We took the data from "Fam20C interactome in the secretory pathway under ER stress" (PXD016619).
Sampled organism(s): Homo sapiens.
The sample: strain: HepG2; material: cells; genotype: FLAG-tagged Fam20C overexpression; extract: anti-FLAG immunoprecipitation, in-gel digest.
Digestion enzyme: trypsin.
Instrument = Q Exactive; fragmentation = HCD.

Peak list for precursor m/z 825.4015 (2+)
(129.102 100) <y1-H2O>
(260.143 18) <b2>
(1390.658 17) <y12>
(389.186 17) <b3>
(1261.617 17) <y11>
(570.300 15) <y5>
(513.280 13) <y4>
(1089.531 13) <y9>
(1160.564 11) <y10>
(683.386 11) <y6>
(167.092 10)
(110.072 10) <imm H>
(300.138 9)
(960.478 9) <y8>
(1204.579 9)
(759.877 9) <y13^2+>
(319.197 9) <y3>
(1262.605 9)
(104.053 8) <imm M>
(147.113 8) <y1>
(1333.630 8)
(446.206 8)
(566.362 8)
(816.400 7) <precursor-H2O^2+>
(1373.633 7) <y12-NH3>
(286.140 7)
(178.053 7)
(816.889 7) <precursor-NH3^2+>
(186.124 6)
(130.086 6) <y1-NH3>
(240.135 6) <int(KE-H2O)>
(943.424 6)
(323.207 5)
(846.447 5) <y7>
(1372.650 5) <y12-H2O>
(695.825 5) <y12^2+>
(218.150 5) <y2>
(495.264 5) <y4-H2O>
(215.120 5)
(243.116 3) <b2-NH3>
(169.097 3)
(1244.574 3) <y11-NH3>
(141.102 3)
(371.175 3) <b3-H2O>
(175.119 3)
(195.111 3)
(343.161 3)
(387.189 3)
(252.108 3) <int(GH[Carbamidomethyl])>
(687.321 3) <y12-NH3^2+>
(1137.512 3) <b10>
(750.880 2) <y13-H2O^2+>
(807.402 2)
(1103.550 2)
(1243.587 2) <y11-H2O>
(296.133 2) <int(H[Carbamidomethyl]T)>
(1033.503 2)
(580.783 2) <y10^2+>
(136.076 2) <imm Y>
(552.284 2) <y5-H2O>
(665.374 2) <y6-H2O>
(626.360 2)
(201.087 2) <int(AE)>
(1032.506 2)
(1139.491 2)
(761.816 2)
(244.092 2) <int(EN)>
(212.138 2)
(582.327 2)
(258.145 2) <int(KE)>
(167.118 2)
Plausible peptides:
* MKETAENYLGH[Carbamidomethyl]TAK: 90%
Formula: C70H112N20O24S | Intensity explained: 74% | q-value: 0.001 | Source protein: Stress-70 protein, mitochondrial (HSPA9, P38646) | Order not shown by the fragments: none